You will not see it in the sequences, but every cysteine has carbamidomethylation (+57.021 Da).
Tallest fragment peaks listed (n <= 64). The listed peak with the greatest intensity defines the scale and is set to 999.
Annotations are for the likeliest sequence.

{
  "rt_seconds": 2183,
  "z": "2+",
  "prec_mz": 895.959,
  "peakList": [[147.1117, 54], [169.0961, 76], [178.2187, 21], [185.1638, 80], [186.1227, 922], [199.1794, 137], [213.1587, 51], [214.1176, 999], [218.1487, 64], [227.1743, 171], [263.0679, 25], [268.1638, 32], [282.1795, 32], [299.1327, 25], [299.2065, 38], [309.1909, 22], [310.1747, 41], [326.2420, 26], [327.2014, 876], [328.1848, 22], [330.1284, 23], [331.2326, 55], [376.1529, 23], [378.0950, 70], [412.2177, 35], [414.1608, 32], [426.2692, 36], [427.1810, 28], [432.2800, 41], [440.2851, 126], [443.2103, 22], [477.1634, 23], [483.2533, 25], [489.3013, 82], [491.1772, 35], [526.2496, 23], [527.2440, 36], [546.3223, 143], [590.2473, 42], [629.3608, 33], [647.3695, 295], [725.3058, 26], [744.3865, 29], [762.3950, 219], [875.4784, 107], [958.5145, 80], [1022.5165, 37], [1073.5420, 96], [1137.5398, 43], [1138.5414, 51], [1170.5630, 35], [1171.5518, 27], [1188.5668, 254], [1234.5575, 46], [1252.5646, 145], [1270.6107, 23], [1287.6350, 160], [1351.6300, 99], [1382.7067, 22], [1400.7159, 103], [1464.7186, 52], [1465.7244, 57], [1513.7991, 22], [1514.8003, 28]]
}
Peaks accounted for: 147.1117 [y1 +K]; 218.1487 [y2 +A]; 331.2326 [y3 +L]; 432.2800 [y4 +T]; 489.3013 [y5 +G]; 546.3223 [y6 +G]; 647.3695 [y7 +T]; 762.3950 [y8 +D]; 875.4784 [y9 +I]; 1022.5165 [y10 +M[+15.9949]]; 1137.5398 [y11 +D]; 1252.5646 [y12 +D]; 1351.6300 [y13 +V]; 1464.7186 [y14 +L]; 214.1176 [b2 +NV]; 327.2014 [b3 +I]; 440.2851 [b4 +L]; 629.3608 [y7-18]; 744.3865 [y8-18]; 958.5145 [y10-64]; 1073.5420 [y11-64]; 1188.5668 [y12-64]; 1234.5575 [y12-18]; 1287.6350 [y13-64]; 1400.7159 [y14-64]; 1513.7991 [y15-64]; 309.1909 [b3-18]; 310.1747 [b3-17]; 186.1227 [a2]; 299.2065 [a3]; 185.1638 [int. VI-28]; 199.1794 [int. IL-28]; 213.1587 [int. VI]; 227.1743 [int. IL]; 263.0679 [int. DM[+15.9949]]; 326.2420 [int. VIL]; 328.1848 [int. LVD]; 330.1284 [int. VDD]; 376.1529 [int. DM[+15.9949]I]; 378.0950 [int. DDM[+15.9949]]; 443.2103 [int. LVDD]; 477.1634 [int. VDDM[+15.9949]]; 491.1772 [int. DDM[+15.9949]I]; 1138.5414 [y11 13C]; 1465.7244 [y14 13C]; 1514.8003 [y15-64 13C]
Possible identities: {"NVILVDDM[+15.9949]IDTGGTLAK": "99%"}
Modifications: oxidation on M8 | Elemental formula: C76H131N19O28S | Calculated monoisotopic mass: 1789.9132 Da | Share of listed intensity explained: 91% | Source protein: ribose-phosphate diphosphokinase (Fjoh_1126, A5FKV3) | Protein positions: 216-232 | Protein's organism: Flavobacterium johnsoniae | Measured neutral mass: 1789.903 Da | Residues the ladder does not order: N1-V2

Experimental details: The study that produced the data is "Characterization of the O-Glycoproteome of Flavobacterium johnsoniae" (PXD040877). The sample analysed here came from Flavobacterium johnsoniae UW101. Recorded for this sample: strain: UW101; material: soluble fraction; extract: SDS-PAGE gel bands, trypsin digest. Digestion was done with trypsin. Instrument = Orbitrap Fusion Lumos.